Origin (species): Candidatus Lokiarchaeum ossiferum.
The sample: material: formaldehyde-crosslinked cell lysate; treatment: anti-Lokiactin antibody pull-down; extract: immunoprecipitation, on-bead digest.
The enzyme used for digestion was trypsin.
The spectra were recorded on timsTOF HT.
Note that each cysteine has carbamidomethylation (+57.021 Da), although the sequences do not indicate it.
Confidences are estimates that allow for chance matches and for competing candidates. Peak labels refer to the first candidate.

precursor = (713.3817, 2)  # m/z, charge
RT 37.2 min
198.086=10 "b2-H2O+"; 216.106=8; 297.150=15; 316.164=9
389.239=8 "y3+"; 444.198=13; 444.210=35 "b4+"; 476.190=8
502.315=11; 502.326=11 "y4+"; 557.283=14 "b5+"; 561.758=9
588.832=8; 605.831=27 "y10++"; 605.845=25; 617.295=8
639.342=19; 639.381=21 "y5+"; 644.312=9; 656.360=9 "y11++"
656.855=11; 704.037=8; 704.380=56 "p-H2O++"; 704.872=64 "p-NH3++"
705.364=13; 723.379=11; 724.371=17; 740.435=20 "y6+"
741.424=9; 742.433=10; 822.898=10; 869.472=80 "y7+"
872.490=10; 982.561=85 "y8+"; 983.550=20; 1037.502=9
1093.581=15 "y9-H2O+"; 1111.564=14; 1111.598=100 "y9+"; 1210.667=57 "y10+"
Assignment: NTVEIETHLLEK, 99%
Precursor error: -1.6 ppm
Bonds covered: 9 of 11
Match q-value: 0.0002
Protein's organism: Candidatus Lokiarchaeum
Precursor neutral mass: 1424.749 Da